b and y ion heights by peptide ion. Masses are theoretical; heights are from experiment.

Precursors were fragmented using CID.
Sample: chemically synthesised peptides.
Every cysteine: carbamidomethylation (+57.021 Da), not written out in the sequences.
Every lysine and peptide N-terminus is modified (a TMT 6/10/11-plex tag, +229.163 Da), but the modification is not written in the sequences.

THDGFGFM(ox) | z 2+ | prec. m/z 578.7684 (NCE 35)
166.0532 : 7.0 y1
313.1216 : 22.0 y2
320.6662 : 4.0 b4++
331.2179 : 7.0 b1
370.1431 : 19.0 y3
394.2004 : 12.0 b5++
413.6631 : 7.0 y7++
422.7112 : 77.0 b6++
468.2768 : 21.0 b2
496.2454 : 100.0 b7++
517.2115 : 12.0 y4
583.3038 : 10.0 b3
640.3252 : 15.0 b4
689.2599 : 8.0 y6
787.3936 : 63.0 b5
826.3188 : 5.0 y7
844.4151 : 38.0 b6
991.4835 : 46.0 b7

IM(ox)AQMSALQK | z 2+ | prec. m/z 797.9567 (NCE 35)
343.2543 : 37.4 b1
376.2757 : 100.0 y1
490.2897 : 14.5 b2
504.3343 : 41.0 y2
553.3155 : 1.2 y8++
561.3268 : 9.6 b3
617.4184 : 27.7 y3
626.8332 : 6.0 y9++
688.4555 : 28.9 y4
689.3854 : 28.9 b4
775.4875 : 80.7 y5
820.4258 : 15.7 b5
906.5280 : 31.3 y6
907.4579 : 19.3 b6
978.4950 : 13.3 b7
1034.5865 : 19.3 y7
1091.5791 : 28.9 b8
1105.6237 : 24.1 y8
1219.6376 : 57.8 b9
1252.6591 : 30.1 y9

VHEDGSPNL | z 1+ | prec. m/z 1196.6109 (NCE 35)
466.2975 : 11.0 b2
595.3401 : 17.0 b3
710.3671 : 100.0 b4
731.3206 : 1.0 y7
767.3885 : 16.0 b5
854.4205 : 74.0 b6
868.3795 : 41.0 y8
951.4733 : 3.0 b7
1065.5162 : 29.0 b8

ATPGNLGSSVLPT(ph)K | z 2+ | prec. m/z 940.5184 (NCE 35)
301.2073 : 7.0 b1
376.2757 : 51.0 y1
402.2550 : 23.0 b2
499.3078 : 3.0 b3
520.7831 : 1.0 y7++
549.2939 : 2.0 y8++
556.3292 : 87.0 b4
557.2897 : 27.0 y2
605.8359 : 2.0 y9++
654.3425 : 32.0 y3
670.3721 : 15.0 b5
691.3681 : 9.0 y11++
739.8945 : 7.0 y12++
767.4266 : 9.0 y4
783.4562 : 16.0 b6
790.4183 : 12.0 y13++
840.4777 : 10.0 b7
866.4950 : 7.0 y5
927.5097 : 6.0 b8
953.5270 : 5.0 y6
1014.5417 : 9.0 b9
1040.5591 : 2.0 y7
1097.5806 : 7.0 y8
1113.6101 : 29.0 b10
1210.6646 : 8.0 y9
1226.6942 : 100.0 b11
1323.7469 : 1.0 b12
1324.7075 : 4.0 y10
1381.7290 : 20.0 y11
1478.7817 : 15.0 y12
1504.7610 : 8.0 b13
1579.8293 : 2.0 y13

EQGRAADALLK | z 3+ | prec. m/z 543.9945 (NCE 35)
350.7006 : 4.0 b4++
359.2128 : 3.0 b1
376.2757 : 9.0 y1
421.7377 : 2.0 b6++
430.2762 : 5.0 y6++
479.2512 : 100.0 b7++
487.2714 : 2.0 b2
489.3598 : 11.0 y2
514.7698 : 3.0 b8++
571.3118 : 5.0 b9++
572.3560 : 1.0 y9++
602.4438 : 5.0 y3
627.8538 : 4.0 b10++
636.3853 : 8.0 y10++
673.4810 : 35.0 y4
700.3940 : 2.0 b4
788.5079 : 1.0 y5
930.5822 : 1.0 y7
957.4951 : 1.0 b7

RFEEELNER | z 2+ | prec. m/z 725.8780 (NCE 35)
304.1616 : 5.0 y2
386.2713 : 28.0 b1
396.2161 : 3.0 b4++
418.2045 : 6.0 y3
460.7374 : 7.0 b5++
517.2794 : 7.0 b6++
531.2885 : 100.0 y4
533.3397 : 14.0 b2
574.3009 : 26.0 b7++
638.8222 : 50.0 b8++
660.3311 : 76.0 y5
662.3823 : 63.0 b3
789.3737 : 51.0 y6
791.4249 : 61.0 b4
918.4163 : 11.0 y7
920.4675 : 65.0 b5
1033.5516 : 10.0 b6
1065.4847 : 57.0 y8
1147.5945 : 16.0 b7
1276.6371 : 94.0 b8

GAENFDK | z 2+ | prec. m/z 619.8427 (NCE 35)
287.1917 : 5.0 b1
358.2288 : 6.0 b2
376.2757 : 96.0 y1
441.2319 : 1.0 y5++
476.7505 : 2.0 y6++
487.2714 : 19.0 b3
491.3027 : 10.0 y2
601.3143 : 27.0 b4
638.3711 : 9.0 y3
748.3827 : 10.0 b5
752.4140 : 22.0 y4
863.4097 : 100.0 b6
881.4566 : 20.0 y5
952.4937 : 5.0 y6

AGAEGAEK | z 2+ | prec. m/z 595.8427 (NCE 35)
301.2073 : 23.0 b1
317.1921 : 2.0 y4++
358.2288 : 16.0 b2
376.2757 : 66.0 y1
381.7134 : 3.0 y5++
417.2319 : 4.0 y6++
429.2659 : 36.0 b3
445.7427 : 4.0 y7++
505.3183 : 27.0 y2
558.3085 : 100.0 b4
576.3555 : 17.0 y3
615.3300 : 11.0 b5
633.3769 : 100.0 y4
686.3671 : 27.0 b6
762.4195 : 31.0 y5
815.4097 : 53.0 b7
833.4566 : 39.0 y6
890.4781 : 58.0 y7

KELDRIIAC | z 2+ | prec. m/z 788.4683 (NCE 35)
250.0856 : 2.0 y2
472.7945 : 20.0 b4++
495.2579 : 1.0 y8++
550.8450 : 46.0 b5++
587.4281 : 18.0 b1
607.3871 : 31.0 b6++
632.3549 : 91.0 y5
663.9291 : 57.0 b7++
699.4477 : 61.0 b8++
716.4707 : 22.0 b2
747.3818 : 11.0 y6
829.5547 : 6.0 b3
860.4658 : 21.0 y7
944.5817 : 100.0 b4
989.5084 : 13.0 y8
1100.6829 : 2.0 b5
1213.7668 : 2.0 b6
1326.8510 : 4.0 b7
1397.8881 : 3.0 b8

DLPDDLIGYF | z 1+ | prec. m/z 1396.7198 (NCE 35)
458.2812 : 12.0 b2
555.3340 : 1.0 b3
670.3609 : 30.0 b4
785.3879 : 100.0 b5
898.4719 : 45.0 b6
939.4458 : 5.0 y8
1011.5560 : 66.0 b7
1052.5299 : 8.0 y9
1068.5775 : 39.0 b8
1231.6407 : 66.0 b9

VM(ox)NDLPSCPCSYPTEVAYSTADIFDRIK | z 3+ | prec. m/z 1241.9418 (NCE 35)
376.2757 : 5.7 y1
489.3598 : 5.7 y2
510.8238 : 42.8 y6++
590.3170 : 2.9 b3
645.4609 : 20.0 y3
654.3797 : 2.9 y9++
697.8957 : 8.6 y10++
705.3439 : 31.4 b4
760.4879 : 5.7 y4
779.4274 : 5.7 y11++
814.9459 : 5.7 y12++
818.4280 : 40.0 b5
864.4801 : 8.6 y13++
907.5563 : 8.6 y5
915.4807 : 5.7 b6
929.0014 : 2.9 y14++
1002.5128 : 11.4 b7
1020.6403 : 17.1 y6
1028.0516 : 17.1 y16++
1109.5833 : 25.7 y17++
1135.6672 : 22.9 y7
1153.0994 : 8.6 y18++
1162.5435 : 28.6 b8
1206.7043 : 100.0 y8
1259.5962 : 5.7 b9
1281.6410 : 40.0 y20++
1307.7521 : 14.3 y9
1361.6564 : 11.4 y21++
1394.7841 : 25.7 y10
1405.1724 : 8.6 y22++
1419.6268 : 11.4 b10
1453.6987 : 91.4 y23++
1506.6588 : 5.7 b11
1510.2407 : 88.6 y24++
1557.8474 : 17.1 y11
1567.7543 : 5.7 y25++
1618.2328 : 5.7 b26++
1624.7758 : 5.7 y26++
1628.8845 : 20.0 y12
1669.7222 : 22.9 b12
1674.7749 : 17.1 b27++
1698.2935 : 8.6 y27++
1727.9530 : 8.6 y13
1996.8652 : 2.9 b15